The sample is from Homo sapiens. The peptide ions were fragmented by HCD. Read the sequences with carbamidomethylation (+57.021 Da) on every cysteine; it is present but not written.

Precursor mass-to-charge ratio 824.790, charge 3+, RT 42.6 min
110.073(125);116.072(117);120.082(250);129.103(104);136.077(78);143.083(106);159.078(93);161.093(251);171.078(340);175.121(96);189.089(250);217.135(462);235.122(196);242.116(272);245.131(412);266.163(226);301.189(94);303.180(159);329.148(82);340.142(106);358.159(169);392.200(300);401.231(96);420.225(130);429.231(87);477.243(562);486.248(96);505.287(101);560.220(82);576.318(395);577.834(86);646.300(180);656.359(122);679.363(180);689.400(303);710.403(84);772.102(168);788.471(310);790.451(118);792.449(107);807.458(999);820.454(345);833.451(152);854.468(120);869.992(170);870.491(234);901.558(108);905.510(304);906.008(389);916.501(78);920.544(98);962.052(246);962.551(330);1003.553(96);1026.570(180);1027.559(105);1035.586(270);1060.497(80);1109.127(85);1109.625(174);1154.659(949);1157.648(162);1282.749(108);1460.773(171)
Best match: ASPFFLAVGYHKPHIPFRYPK
Estimated confidence: high
Modified residues: none
Theoretical neutral mass: 2471.3266 Da
Explained intensity: 49%
Protein: Iduronate 2-sulfatase (IDS, P22304)
Order taken from the database: A1-S2, G9-H11, P13-H14, F17-K21
Fragment matches: y5 at 710.40; y6 at 807.46; y7 at 920.54; y9 at 1154.66; y9^2 at 577.83; y10 at 1282.75; y13^2 at 820.45; y14^2 at 869.99; y15^2 at 905.51; y16^2 at 962.05; y17^2 at 1035.59; y18^2 at 1109.13; y19^2 at 1157.65; y19^3 at 772.10; b2 at 159.08; y1-H2O at 129.10; internal PFF at 392.20; internal PFR at 401.23; internal YHK at 429.23; internal GYHK at 486.25; internal PFFL at 505.29; imm H at 110.07; imm F at 120.08; imm Y at 136.08; y14^2 M+1 at 870.49; y15^2 M+1 at 906.01; y16^2 M+1 at 962.55; y18^2 M+1 at 1109.63